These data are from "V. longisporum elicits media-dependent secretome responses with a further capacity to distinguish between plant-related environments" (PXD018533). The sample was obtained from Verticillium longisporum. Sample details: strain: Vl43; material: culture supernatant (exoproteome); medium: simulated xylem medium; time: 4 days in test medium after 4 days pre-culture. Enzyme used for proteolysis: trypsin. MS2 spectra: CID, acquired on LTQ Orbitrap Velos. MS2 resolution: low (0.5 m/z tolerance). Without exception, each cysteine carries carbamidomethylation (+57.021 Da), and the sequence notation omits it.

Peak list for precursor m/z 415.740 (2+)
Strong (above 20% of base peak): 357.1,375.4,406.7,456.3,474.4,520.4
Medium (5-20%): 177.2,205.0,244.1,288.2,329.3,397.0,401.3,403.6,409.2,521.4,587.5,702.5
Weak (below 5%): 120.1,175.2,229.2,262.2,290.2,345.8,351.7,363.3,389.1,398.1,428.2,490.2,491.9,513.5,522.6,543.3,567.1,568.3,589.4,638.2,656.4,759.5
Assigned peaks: 175.2 -> y1 +R, 288.2 -> y2 +I, 375.4 -> y3 +S, 474.4 -> y4 +V, 587.5 -> y5 +I, 702.5 -> y6 +D, 759.5 -> y7 +G, 244.1 -> b3 +AGD, 357.1 -> b4 +I, 456.3 -> b5 +V, 543.3 -> b6 +S, 656.4 -> b7 +I, 329.3 -> a4, 406.7 -> precursor-H2O²⁺
Sequences that fit:
- AGDIVSIR: confident
Modified residues: none | Molecular formula: C35H63N11O12 | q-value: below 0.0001 | Order taken from the database: none